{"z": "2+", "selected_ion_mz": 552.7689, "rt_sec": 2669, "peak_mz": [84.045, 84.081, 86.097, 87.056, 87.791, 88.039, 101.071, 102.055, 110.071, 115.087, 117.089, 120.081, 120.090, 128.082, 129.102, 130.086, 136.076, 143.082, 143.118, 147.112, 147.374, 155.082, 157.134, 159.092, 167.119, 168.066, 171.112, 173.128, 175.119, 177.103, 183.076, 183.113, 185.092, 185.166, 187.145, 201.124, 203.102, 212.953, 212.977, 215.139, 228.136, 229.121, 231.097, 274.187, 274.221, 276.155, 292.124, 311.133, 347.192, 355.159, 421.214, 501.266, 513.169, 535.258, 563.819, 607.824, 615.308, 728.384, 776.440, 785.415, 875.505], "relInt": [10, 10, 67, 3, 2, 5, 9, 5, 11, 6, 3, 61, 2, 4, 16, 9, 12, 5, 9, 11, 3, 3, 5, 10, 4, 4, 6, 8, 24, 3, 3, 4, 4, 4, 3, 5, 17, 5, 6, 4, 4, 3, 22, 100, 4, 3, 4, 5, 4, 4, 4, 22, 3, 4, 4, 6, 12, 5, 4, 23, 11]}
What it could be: {"DGFGLNPGAEK": 0.99}
Monoisotopic mass: 1103.5247 Da
Precursor mass error: -1.3 ppm
Matched intensity: 42%
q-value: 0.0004
Residues the ladder does not order: D1-F3, G4-L5, P7-G8
Identified fragments: immonium E-H2O (84.05); immonium K-NH3 (84.08); immonium L/I (86.10); immonium N (87.06); a1 (88.04); immonium E (102.06); immonium F (120.08); y1-H2O (129.10); y1-NH3 (130.09); y1 (147.11); y2 (276.16); y3 (347.19); internal PGAE (355.16); y5 (501.27); y6 (615.31); y8 (785.42)

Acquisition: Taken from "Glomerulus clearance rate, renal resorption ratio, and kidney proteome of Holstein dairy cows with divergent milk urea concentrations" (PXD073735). Organism(s): Bos taurus. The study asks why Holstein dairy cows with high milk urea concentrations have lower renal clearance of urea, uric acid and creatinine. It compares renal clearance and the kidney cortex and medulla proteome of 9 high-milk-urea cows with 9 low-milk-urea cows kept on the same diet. Recorded for this sample: strain: German Holstein; material: kidney cortex and medulla; medium: total mixed ration, 15% crude protein. Protease: trypsin. The instrument used was Q Exactive HF.